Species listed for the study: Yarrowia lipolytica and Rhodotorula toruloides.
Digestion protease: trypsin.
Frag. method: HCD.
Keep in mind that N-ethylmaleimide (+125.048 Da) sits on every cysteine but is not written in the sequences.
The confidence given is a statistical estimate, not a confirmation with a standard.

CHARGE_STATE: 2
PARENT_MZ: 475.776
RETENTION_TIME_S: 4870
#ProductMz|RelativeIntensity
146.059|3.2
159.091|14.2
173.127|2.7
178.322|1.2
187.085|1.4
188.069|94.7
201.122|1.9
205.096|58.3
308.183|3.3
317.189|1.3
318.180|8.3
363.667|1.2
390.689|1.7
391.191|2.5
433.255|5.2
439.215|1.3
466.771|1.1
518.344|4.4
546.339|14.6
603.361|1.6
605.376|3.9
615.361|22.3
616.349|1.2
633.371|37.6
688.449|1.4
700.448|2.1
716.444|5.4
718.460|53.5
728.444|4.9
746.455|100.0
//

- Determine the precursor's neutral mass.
  Take the m/z, subtract 1.00728, multiply what remains by 2, and you get 949.537 Da.

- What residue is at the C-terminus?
  Tryptophan, i.e. W.

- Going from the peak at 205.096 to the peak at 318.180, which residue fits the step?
  The peaks are 113.084 apart, matching leucine or isoleucine (L/I) with residue mass 113.084.

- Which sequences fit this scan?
  RYLISLW
Probability correct: 0.95
Lower-ranked matches: none found

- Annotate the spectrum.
  159.091 is W immonium | 173.127 is IS-CO internal | 187.085 is y1-H2O | 201.122 is IS internal | 205.096 is y1 | 308.183 is b5-H2O²⁺ | 317.189 is b5²⁺ | 318.180 is y2 | 433.255 is b3 | 466.771 is prec-H2O²⁺ | 518.344 is a4 | 546.339 is b4 | 605.376 is a5 | 615.361 is b5-H2O | 616.349 is b5-NH3 | 633.371 is b5 | 718.460 is a6 | 728.444 is b6-H2O | 746.455 is b6

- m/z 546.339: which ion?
  What appears at m/z 546.339 is b4, namely the first 4 residues (RYLI), charge 1+.